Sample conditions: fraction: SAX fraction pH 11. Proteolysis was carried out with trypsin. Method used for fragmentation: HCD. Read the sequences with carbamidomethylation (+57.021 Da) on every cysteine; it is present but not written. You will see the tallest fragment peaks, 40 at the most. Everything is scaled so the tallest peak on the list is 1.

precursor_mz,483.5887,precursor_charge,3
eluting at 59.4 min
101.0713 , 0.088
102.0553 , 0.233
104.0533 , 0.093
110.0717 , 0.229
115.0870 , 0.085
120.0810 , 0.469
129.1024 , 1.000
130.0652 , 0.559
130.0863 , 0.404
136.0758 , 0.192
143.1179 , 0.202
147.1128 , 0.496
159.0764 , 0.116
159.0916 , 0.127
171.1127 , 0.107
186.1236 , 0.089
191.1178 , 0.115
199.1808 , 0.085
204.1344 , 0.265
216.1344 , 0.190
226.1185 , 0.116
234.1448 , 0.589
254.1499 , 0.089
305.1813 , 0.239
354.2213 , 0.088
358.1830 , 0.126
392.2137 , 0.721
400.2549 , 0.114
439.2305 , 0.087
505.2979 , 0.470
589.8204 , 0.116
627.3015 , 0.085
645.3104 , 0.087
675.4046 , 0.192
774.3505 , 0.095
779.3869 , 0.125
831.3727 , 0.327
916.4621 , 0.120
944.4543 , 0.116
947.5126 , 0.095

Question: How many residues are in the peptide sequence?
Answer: 13 residues in total.

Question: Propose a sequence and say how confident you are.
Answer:
1) NSRWTEGLISASK (99%)

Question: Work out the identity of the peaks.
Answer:
- y1, 147.1128
- y2, 234.1448
- y3, 305.1813
- y4, 392.2137
- y5, 505.2979
- y7, 675.4046
- b3, 358.1830
- b5, 645.3104
- b6, 774.3505
- b7, 831.3727
- b8, 944.4543
- y1-H2O, 129.1024
- y1-NH3, 130.0863
- y2-H2O, 216.1344
- b5-H2O, 627.3015
- a8, 916.4621
- internal GL-CO, 143.1179
- internal SA, 159.0764
- internal GL, 171.1127
- imm. E, 102.0553
- imm. W, 159.0916

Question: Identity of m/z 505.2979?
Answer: Assignment for m/z 505.2979: y5, i.e. the last 5 residues (ISASK), charge 1+.